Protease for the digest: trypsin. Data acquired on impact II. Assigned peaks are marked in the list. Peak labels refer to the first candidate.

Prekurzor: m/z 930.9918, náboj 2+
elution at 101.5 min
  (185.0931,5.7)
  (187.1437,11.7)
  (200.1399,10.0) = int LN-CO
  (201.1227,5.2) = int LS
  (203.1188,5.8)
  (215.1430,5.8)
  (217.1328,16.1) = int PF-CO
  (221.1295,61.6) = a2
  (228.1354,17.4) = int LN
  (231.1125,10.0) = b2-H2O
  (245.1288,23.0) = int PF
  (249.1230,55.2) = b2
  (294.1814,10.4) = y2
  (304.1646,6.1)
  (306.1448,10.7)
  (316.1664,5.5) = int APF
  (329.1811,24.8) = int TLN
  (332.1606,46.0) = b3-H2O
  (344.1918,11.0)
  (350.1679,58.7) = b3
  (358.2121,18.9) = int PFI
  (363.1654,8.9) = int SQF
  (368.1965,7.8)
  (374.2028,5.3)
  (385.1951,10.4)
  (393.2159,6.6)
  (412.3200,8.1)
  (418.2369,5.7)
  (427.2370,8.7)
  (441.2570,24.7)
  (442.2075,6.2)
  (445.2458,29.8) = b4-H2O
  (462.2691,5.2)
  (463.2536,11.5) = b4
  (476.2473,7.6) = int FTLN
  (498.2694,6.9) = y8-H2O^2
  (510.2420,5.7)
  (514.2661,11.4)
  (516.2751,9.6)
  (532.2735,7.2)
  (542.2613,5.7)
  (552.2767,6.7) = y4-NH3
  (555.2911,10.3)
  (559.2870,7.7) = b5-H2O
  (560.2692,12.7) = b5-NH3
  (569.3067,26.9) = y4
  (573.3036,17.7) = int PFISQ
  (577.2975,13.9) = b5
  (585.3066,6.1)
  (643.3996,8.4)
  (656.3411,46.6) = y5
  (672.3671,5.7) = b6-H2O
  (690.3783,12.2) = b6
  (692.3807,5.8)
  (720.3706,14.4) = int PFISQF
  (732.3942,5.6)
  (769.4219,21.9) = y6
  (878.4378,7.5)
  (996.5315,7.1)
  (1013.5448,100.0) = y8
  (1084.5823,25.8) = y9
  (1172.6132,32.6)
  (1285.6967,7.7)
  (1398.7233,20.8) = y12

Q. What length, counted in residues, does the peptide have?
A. A total of 16 residues.

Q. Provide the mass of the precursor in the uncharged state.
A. 1859.969 Da [(m/z − 1.00728) × 2].

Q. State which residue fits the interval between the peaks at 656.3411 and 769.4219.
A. A gap of 113.0808 fits leucine or isoleucine (L/I), residue mass 113.0841.

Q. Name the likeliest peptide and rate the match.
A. TFTLNLSAPFISQFFK
Posterior probability: 0.99

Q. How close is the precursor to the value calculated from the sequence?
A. Compared with the calculated m/z (930.9984), the error amounts to -7.0 ppm.

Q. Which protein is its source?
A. Adenosine kinase (Adk, Q64640), residues 208 to 223.

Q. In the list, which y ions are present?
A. y2, y4, y5, y6, y8, y9 and y12.

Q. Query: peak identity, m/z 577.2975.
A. m/z 577.2975 = b5; the first 5 residues (TFTLN), charge 1+.